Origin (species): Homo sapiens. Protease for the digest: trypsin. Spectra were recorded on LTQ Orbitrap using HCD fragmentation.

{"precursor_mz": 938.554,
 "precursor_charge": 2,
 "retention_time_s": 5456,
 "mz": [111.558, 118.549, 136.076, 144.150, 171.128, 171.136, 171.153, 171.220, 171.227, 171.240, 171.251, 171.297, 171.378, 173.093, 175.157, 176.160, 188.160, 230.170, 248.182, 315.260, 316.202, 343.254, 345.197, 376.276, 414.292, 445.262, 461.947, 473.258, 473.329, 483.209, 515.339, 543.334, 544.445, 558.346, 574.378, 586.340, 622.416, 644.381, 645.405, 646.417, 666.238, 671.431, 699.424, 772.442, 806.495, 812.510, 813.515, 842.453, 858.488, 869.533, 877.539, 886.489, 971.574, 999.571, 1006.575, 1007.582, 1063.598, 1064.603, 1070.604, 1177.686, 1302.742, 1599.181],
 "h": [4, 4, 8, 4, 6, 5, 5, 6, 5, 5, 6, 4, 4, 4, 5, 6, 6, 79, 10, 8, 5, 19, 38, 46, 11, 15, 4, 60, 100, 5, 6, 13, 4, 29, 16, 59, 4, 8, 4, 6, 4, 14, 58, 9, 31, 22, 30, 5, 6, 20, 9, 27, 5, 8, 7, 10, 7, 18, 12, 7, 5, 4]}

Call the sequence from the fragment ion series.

For the precursor at m/z 938.554 in charge state 2+, the neutral mass is 1875.093 Da.

From a start of water plus a proton (19.018), the y ions read from the C-terminal end:
y1 376.276: +357.258 = K(+229.16)
y3 622.416: +246.140 = a gap that could be F + V
y5 806.495: +184.079 = a gap that could be P + S
y6 877.539: +71.044 = A
Between the last y ion and the whole peptide (MH+): 998.56 = an unresolved gap

With a proton (1.007) as the starting point, the b ladder from the N-terminus reads:
b1 343.254: +342.247 = L/I with the terminal +229.16
b2 414.292: +71.038 = A
b3 543.334: +129.042 = E
b4 644.381: +101.047 = T
b5 772.442: +128.061 = Q
b6 886.489: +114.047 = N
b7 999.571: +113.082 = L/I
b8 1070.604: +71.033 = A

From these steps alone: [+229.1629]-LAETQNLA(184.079 Da)(246.140 Da)K[+229.1629]. Any L could be I.

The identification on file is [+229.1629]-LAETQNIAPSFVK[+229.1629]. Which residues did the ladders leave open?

The gap of 184.079 is PS, calculated 184.085.
The gap of 246.140 is FV, calculated 246.137.
The peptide's calculated mass is 1875.087 Da.

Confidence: secure, 99%
Interpreted peaks:
- cleaved tag, 230.170
- a1, 315.260
- b1, 343.254
- y1, 376.276
- b2, 414.292
- a3, 515.339
- b3, 543.334
- y3, 622.416
- b4, 644.381
- b5, 772.442
- y5, 806.495
- a6, 858.488
- y6, 877.539
- b6, 886.489
- a7, 971.574
- b7, 999.571
- b8, 1070.604
Probable co-eluting peptide: [+229.1629]-DQLLLGPTYATPK[+229.1629], charge 2, m/z 938.05; its peaks: b2 473.258, y2 473.329, y3 574.378, b3 586.340, b4 699.424, b5 812.510, b6 869.533, y7 1006.575, y8 1063.598